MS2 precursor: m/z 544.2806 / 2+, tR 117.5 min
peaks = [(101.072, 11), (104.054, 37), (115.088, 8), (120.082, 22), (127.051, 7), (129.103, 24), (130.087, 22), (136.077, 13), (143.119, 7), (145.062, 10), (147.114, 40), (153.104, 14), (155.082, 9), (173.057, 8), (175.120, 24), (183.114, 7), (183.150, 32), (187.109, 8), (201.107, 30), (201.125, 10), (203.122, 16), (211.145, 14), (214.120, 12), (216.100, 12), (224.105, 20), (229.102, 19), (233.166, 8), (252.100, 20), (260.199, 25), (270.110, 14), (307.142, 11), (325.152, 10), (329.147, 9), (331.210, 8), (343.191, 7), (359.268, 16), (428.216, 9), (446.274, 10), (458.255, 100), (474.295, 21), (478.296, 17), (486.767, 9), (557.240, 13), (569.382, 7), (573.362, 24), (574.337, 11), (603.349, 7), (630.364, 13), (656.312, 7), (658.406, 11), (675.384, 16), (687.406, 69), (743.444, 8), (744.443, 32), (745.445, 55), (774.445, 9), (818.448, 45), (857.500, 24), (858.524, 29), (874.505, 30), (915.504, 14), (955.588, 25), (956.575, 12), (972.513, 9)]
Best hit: N[+0.9840]GPMNVDVLK, confident
Monoisotopic mass: 1086.5379 Da | Error: +8.0 ppm | Intensity explained: 50% | Bond coverage: 9 of 9 | Source protein: Golgin subfamily A member 4 (GOLGA4, Q13439) | Residues: 237-246 | Protein's organism: Homo sapiens | Precursor neutral mass: 1086.547 Da | Order taken from the database: none
Ions assigned: {"y1 +K": 147.114, "y2 +L": 260.199, "y3 +V": 359.268, "y4 +D": 474.295, "y5 +V": 573.362, "y6 +N": 687.406, "y7 +M": 818.448, "y8 +P": 915.504, "y8 2+": 458.255, "y9 2+ +G": 486.767, "b2 +N[+0.9840]G": 173.057, "b3 +P": 270.110, "y1-H2O": 129.103, "y1-NH3": 130.087, "b3-H2O": 252.100, "a2": 145.062, "internal GP": 155.082, "internal PM-CO": 201.107, "internal NV": 214.120, "internal PM": 229.102, "internal NVD": 329.147, "internal NVDV": 428.216, "internal PMNVD": 557.240, "internal PMNVDV": 656.312, "M immonium": 104.054}

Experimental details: Species of origin: Homo sapiens. Conditions of this sample: method: Q Exactive, LC-MS/MS. Proteins were cut into peptides with trypsin. Fragment ions were generated by HCD.